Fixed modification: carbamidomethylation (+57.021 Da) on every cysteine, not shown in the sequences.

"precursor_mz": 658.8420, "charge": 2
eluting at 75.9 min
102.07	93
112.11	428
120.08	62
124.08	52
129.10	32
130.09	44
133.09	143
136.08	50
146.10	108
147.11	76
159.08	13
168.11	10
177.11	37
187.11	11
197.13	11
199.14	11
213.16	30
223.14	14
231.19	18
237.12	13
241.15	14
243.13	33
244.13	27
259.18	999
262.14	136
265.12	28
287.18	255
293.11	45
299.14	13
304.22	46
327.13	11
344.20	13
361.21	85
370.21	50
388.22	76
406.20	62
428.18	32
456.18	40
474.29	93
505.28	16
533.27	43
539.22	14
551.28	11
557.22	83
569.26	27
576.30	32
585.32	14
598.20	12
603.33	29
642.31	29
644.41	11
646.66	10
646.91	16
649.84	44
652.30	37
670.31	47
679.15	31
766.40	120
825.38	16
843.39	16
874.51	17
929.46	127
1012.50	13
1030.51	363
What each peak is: 147.11 is y1 +K | 262.14 is y2 +D | 361.21 is y3 +V | 474.29 is y4 +L | 603.33 is y5 +E | 766.40 is y6 +Y | 929.46 is y7 +Y | 1030.51 is y8 +T | 287.18 is b2 +[+26.0157]-FL | 388.22 is b3 +T | 551.28 is b4 +Y | 843.39 is b6 +YE | 129.10 is y1-H2O | 130.09 is y1-NH3 | 244.13 is y2-H2O | 585.32 is y5-H2O | 1012.50 is y8-H2O | 370.21 is b3-H2O | 533.27 is b4-H2O | 825.38 is b6-H2O | 146.10 is a1 | 259.18 is a2 | 649.84 is precursor-H2O^2+ | 213.16 is LV internal | 237.12 is TY-CO internal | 243.13 is EL internal | 265.12 is TY internal | 293.11 is YE internal | 299.14 is YY-CO internal | 327.13 is YY internal | 406.20 is YEL internal | 428.18 is TYY internal | 456.18 is YYE internal | 557.22 is TYYE internal | 569.26 is YYEL internal | 120.08 is immonium F | 136.08 is immonium Y
Sequence: [+26.0157]-FLTYYELVDK (more likely than not)
Observed mass: 1315.669 Da

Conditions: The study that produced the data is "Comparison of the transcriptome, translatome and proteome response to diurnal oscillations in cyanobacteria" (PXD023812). Taxonomy: Synechocystis sp. PCC 6803 substr. GT-I. Sample details: strain: PCC 6803 substrain GT-I; material: cells; medium: BG-11; setting: turbidostat photobioreactor, artificial day-night light regime, 7% CO2. Proteolysis was carried out with trypsin. Peptides were fragmented with HCD and the spectra were recorded on Q Exactive HF.